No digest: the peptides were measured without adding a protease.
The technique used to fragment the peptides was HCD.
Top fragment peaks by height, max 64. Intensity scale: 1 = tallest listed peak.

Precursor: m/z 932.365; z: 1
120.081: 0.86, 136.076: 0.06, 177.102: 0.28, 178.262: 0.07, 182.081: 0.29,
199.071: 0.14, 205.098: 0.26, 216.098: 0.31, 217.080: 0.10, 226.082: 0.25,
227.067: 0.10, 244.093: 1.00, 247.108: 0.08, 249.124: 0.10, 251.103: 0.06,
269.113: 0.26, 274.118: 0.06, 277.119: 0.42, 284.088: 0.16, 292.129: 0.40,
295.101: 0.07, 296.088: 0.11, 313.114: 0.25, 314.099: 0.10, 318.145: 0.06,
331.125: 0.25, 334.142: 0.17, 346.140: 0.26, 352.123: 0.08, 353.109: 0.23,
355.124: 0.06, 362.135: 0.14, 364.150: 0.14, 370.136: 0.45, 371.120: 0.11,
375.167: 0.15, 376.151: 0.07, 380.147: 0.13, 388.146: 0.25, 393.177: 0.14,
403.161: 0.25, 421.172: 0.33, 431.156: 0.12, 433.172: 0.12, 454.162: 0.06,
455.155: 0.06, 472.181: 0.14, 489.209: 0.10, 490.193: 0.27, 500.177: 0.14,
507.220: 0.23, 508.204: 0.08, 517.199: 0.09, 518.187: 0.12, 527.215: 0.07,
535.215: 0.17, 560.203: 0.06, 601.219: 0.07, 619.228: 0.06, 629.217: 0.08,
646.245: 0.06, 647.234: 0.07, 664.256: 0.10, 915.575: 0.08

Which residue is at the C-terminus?
Y (tyrosine).

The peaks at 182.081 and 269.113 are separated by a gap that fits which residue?
For a gap of 87.032, the match is serine (S), with residue mass 87.032.

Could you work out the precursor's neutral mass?
Applying (m/z − 1.00728) × 1 yields 931.358 Da.

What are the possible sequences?
NESGFESY (high, 99%)

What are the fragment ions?
244.093 (b2+), 120.081 (Imm-F), 370.136 (b4-H2O+), 292.129 (internal-SGF), 421.172 (internal-ESGF), 216.098 (a2+), 182.081 (y1+), 346.140 (internal-FES-H2O), 269.113 (y2+), 388.146 (b4+), 331.125 (b3+), 507.220 (a5+), 334.142 (internal-GFE), 535.215 (b5+), 364.150 (internal-FES), 380.147 (y3-H2O+), 518.187 (b5-NH3+), 371.120 (b4-NH3+), 664.256 (b6+), 517.199 (b5-H2O+), 527.215 (y4-H2O+), 647.234 (b6-NH3+), 274.118 (internal-SGF-H2O), 646.245 (b6-H2O+), 136.076 (Imm-Y), 251.103 (y2-H2O+)

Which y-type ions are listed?
y1 and y2.

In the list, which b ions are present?
b2, b3, b4, b5 and b6.